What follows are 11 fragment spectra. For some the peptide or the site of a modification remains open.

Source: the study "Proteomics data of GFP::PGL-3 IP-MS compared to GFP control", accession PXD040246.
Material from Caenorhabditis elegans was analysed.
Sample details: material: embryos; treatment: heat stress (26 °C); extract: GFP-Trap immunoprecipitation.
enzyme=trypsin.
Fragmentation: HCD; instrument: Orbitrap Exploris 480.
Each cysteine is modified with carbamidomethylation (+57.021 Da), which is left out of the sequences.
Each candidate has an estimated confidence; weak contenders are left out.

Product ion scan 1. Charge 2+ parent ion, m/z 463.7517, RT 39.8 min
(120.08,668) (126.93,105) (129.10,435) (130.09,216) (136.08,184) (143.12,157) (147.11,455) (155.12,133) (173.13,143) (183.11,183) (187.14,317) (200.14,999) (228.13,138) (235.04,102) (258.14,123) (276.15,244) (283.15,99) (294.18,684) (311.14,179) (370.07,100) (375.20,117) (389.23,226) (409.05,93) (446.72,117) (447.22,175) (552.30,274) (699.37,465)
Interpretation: INFIYEK - moderate
Fragment annotation:
147.11 y1
276.15 y2
552.30 y4
699.37 y5
228.13 b2
375.20 b3
129.10 y1-H2O
130.09 y1-NH3
258.14 y2-H2O
200.14 a2
120.08 immonium F
136.08 immonium Y

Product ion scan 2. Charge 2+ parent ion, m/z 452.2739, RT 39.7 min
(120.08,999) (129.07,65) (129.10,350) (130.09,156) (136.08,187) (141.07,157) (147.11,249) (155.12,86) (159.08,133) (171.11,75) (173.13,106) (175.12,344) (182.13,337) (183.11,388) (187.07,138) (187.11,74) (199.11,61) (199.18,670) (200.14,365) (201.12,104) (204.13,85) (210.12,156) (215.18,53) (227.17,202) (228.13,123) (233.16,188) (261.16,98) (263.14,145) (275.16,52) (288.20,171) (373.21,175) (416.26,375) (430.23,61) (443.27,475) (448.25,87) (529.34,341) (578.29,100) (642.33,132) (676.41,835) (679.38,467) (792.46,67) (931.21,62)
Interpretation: QVFLQLR - high
Molecular formula: C42H70N12O10; Monoisotopic mass: 902.5338 Da; Species: Caenorhabditis elegans; Order not fixed by the main ion series: Q1-V2
Fragment annotation:
175.12 y1
288.20 y2
416.26 y3
529.34 y4
676.41 y5
228.13 b2
210.12 b2-H2O
200.14 a2
443.27 parent-H2O 2+
233.16 internal FL-CO
261.16 internal FL
120.08 immonium F

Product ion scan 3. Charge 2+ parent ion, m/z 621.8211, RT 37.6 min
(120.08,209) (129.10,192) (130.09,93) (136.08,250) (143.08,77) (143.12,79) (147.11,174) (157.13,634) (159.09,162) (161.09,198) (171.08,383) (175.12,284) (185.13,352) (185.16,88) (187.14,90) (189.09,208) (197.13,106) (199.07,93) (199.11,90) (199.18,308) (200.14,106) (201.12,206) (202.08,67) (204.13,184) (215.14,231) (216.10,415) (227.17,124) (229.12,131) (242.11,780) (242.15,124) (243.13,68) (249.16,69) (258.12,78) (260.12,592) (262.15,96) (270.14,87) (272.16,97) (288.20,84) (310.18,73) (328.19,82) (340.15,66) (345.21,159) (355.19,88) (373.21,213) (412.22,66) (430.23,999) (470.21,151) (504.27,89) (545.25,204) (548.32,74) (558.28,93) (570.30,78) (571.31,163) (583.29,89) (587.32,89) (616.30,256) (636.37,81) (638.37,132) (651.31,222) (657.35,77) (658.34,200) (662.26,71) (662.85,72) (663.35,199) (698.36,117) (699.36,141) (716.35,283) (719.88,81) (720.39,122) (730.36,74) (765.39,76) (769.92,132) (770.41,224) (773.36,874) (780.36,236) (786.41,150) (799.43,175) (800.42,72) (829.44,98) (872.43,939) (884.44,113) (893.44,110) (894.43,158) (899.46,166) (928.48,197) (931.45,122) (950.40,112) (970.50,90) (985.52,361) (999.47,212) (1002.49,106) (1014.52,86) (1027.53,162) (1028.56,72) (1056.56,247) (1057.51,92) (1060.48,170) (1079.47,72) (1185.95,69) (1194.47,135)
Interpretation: TNVEYTGIAFK - high
Molecular formula: C57H87N13O18; Monoisotopic mass: 1241.6292 Da; Species: Caenorhabditis elegans; Order not fixed by the main ion series: T6-F10
Fragment annotation:
147.11 y1
636.37 y6
799.43 y7
928.48 y8
1027.53 y9
571.31 y10 2+
216.10 b2
129.10 y1-H2O
130.09 y1-NH3
310.18 y6-NH3 2+
199.07 b2-NH3
931.45 b9-H2O
120.08 immonium F
136.08 immonium Y

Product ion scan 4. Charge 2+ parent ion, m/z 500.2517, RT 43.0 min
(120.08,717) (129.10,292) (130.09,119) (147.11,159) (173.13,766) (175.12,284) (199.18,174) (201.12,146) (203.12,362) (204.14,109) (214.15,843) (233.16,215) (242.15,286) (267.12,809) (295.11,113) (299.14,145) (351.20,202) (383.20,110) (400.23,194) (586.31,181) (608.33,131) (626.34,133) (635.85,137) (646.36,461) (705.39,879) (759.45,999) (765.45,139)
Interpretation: M[+15.9949]FPSGIFGK - high
Molecular formula: C47H70N10O12S; Monoisotopic mass: 998.4895 Da; Species: Caenorhabditis elegans; Order not fixed by the main ion series: M1-F2, S4-I6
Fragment annotation:
147.11 y1
204.14 y2
351.20 y3
608.33 y6
705.39 y7
295.11 b2
129.10 y1-H2O
130.09 y1-NH3
267.12 a2
120.08 immonium F

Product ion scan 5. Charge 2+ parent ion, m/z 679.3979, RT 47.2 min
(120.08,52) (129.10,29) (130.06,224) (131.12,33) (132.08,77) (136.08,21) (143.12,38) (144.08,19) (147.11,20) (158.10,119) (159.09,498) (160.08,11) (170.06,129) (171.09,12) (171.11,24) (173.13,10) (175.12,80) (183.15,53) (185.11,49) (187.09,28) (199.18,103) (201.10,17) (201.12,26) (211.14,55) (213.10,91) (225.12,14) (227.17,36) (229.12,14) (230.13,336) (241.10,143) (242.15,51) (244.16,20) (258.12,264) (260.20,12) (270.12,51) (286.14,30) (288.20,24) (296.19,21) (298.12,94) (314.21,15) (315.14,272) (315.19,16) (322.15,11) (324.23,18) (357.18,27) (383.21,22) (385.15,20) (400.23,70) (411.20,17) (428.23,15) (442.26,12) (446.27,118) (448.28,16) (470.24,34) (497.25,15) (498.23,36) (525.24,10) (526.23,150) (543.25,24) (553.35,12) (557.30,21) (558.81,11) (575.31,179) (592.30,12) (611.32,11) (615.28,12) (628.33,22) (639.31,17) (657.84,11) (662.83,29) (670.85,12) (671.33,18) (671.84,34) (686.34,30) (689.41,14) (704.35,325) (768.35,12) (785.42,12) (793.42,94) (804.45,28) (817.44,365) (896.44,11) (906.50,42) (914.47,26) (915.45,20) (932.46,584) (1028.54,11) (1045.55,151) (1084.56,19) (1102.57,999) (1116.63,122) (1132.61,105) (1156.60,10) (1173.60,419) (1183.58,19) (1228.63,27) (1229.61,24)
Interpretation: IQPILPYSASLR - low
Fragment annotation:
175.12 y1
288.20 y2
446.27 y4
793.42 y7
906.50 y8
1116.63 y10
558.81 y10 2+
242.15 b2
225.12 b2-NH3
136.08 immonium Y

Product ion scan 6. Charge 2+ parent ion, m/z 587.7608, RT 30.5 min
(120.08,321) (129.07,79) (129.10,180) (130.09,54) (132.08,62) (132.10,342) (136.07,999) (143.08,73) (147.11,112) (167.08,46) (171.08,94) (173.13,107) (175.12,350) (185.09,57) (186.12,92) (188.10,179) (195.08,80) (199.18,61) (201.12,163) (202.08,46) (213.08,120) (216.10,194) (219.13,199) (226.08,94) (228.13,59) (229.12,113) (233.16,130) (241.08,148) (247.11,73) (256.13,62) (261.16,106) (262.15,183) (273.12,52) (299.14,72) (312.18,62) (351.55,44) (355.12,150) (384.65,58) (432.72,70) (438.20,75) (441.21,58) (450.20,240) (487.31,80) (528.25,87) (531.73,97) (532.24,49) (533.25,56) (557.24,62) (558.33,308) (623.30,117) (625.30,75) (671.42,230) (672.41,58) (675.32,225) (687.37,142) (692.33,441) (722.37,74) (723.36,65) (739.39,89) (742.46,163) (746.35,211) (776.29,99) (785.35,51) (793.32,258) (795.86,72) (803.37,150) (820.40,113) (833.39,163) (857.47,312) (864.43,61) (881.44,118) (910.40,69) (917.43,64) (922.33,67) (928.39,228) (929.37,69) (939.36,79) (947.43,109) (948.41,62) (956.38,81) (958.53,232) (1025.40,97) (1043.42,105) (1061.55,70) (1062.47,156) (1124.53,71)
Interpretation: none found

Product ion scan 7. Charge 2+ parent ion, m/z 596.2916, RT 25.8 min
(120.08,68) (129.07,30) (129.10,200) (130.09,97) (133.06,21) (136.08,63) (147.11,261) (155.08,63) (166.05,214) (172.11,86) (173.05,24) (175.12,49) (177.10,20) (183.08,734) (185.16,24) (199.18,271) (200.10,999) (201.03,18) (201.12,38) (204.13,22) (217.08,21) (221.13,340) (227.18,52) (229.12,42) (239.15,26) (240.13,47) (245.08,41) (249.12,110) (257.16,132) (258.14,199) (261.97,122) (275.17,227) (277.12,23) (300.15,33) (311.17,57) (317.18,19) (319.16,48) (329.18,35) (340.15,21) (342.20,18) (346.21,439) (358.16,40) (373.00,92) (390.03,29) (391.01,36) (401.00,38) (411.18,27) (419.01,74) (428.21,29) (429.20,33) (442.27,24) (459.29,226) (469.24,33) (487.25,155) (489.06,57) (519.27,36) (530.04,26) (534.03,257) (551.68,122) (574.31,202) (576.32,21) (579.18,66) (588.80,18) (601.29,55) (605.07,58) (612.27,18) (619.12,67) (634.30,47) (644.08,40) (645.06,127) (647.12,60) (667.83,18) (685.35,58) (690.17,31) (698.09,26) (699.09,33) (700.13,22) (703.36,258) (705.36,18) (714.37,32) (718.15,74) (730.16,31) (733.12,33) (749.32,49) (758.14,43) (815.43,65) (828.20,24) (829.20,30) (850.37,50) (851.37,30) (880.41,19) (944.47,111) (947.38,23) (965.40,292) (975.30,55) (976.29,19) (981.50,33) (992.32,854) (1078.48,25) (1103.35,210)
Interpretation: LIDTDDCIAR - high
Molecular formula: C48H82N14O19S; Monoisotopic mass: 1190.5601 Da; Species: Caenorhabditis elegans; Order not fixed by the main ion series: C7-A9
Fragment annotation:
175.12 y1
519.27 y4
634.30 y5
749.32 y6
850.37 y7
965.40 y8
1078.48 y9
227.18 b2
342.20 b3
947.38 y8-H2O
199.18 a2

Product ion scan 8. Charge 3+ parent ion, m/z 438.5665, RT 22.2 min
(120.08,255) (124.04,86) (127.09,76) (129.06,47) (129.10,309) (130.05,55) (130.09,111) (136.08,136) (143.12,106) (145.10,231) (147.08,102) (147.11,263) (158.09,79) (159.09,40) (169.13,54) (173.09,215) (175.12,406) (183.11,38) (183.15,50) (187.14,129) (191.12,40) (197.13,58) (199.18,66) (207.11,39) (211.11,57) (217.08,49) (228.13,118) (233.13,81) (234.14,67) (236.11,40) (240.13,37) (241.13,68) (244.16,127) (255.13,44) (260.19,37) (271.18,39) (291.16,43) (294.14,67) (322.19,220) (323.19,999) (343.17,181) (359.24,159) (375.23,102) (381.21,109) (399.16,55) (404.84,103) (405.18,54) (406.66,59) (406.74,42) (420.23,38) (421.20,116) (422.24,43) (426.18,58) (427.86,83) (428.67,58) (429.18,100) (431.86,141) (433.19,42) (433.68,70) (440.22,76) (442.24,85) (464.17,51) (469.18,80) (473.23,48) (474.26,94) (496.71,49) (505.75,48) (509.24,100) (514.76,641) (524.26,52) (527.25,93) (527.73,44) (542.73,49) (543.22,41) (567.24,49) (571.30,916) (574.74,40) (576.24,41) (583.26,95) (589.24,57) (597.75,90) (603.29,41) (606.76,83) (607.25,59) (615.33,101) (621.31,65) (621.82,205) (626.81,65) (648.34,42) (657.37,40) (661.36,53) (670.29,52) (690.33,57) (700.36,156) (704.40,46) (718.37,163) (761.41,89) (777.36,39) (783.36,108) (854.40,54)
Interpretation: ATLGRDPEDAIR - high
Molecular formula: C54H92N18O20; Monoisotopic mass: 1312.6735 Da; Species: Caenorhabditis elegans; Order not fixed by the main ion series: G4-D6, P7-E8, A10-I11
Fragment annotation:
175.12 y1
359.24 y3
474.26 y4
700.36 y6
514.76 y9 2+
571.30 y10 2+
621.82 y11 2+
173.09 b2
158.09 y1-NH3
271.18 y2-NH3
505.75 y9-H2O 2+
145.10 a2
442.24 internal LGRD

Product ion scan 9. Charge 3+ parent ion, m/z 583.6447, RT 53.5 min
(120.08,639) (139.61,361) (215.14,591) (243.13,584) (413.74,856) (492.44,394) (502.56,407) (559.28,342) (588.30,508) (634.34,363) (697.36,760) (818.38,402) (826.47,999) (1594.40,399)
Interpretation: ELIAFSFDPESPLKR - high
Molecular formula: C81H125N19O24; Monoisotopic mass: 1747.9145 Da; Species: Caenorhabditis elegans; Order not fixed by the main ion series: E1-L2, A4-F5, S6-D8, P9-R15
Fragment annotation:
826.47 y7
413.74 y7 2+
588.30 y10 2+
697.36 y12 2+
243.13 b2
215.14 a2
120.08 immonium F

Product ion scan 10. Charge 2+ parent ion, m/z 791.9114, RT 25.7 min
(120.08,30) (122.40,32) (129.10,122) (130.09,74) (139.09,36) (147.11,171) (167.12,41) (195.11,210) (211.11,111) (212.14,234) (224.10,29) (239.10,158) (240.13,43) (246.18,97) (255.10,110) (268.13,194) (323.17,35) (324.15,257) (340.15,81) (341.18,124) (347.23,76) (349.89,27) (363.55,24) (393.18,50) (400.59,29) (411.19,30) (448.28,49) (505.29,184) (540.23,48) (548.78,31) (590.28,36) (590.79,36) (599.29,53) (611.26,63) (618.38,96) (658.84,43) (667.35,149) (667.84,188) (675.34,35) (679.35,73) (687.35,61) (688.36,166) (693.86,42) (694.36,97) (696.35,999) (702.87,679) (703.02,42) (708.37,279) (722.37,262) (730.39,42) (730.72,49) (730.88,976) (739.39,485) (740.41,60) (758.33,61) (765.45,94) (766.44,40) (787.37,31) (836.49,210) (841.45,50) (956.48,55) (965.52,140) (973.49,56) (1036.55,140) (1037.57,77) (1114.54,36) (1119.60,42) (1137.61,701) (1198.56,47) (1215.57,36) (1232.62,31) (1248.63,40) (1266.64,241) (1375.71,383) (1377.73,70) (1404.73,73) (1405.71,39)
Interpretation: KTSETAQRLNGYSK - high
Molecular formula: C66H111N21O24; Monoisotopic mass: 1581.8111 Da; Species: Caenorhabditis elegans; Order not fixed by the main ion series: K1-S3, Q7-Y12
Fragment annotation:
147.11 y1
965.52 y8
1036.55 y9
1137.61 y10
1266.64 y11
675.34 b12 2+
129.10 y1-H2O
130.09 y1-NH3
1248.63 y11-H2O
212.14 b2-H2O

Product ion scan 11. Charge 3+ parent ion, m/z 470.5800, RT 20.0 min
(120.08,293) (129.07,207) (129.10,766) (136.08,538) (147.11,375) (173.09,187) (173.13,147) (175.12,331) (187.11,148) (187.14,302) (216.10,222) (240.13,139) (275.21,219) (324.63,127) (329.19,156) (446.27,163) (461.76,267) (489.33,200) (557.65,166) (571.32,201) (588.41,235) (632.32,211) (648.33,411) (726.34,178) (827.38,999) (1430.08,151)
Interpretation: none found